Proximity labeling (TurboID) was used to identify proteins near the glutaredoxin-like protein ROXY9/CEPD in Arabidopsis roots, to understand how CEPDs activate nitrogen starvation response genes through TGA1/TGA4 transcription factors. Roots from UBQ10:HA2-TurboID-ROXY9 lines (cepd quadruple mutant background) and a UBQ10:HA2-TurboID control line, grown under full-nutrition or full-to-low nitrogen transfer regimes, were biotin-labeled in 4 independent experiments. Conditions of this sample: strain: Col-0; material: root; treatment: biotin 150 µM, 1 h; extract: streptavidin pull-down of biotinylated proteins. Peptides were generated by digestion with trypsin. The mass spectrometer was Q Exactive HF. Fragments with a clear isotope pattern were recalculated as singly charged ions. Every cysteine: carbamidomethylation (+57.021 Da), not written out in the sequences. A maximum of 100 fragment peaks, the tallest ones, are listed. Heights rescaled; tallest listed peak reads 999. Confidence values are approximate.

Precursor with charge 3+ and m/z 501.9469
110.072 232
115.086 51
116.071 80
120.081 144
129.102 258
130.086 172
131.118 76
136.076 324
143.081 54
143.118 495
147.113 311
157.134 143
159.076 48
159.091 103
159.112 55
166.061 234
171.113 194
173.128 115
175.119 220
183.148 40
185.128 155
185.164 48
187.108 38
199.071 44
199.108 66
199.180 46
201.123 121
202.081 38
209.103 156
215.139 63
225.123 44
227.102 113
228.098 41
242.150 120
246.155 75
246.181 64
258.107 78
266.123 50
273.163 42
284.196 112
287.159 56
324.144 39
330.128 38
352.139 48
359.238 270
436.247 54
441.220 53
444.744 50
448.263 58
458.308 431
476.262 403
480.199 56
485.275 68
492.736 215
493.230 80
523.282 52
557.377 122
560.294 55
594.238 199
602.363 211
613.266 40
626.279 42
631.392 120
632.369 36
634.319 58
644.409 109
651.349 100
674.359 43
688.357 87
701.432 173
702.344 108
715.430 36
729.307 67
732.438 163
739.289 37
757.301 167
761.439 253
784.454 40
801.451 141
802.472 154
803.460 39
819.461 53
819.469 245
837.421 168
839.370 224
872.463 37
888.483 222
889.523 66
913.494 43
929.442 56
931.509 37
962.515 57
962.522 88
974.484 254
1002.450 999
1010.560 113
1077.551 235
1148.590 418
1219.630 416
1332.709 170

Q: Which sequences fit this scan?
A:
1. AHGPIPETGSVVIAR (0.99)

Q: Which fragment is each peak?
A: {"110.072": "imm(H)", "175.119": "y1", "209.103": "b2", "246.155": "y2", "266.123": "b3", "284.196": "int(VIA)", "287.159": "b6^2", "359.238": "y3", "448.263": "a5", "458.308": "y4", "476.262": "b5", "557.377": "y5", "644.409": "y6", "674.359": "a7", "701.432": "y7", "702.344": "b7", "784.454": "y8-H2O", "802.472": "y8", "913.494": "y9-H2O", "929.442": "b10-H2O", "931.509": "y9", "1010.560": "y10-H2O"}

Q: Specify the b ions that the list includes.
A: b2, b3, b5, b6 and b7.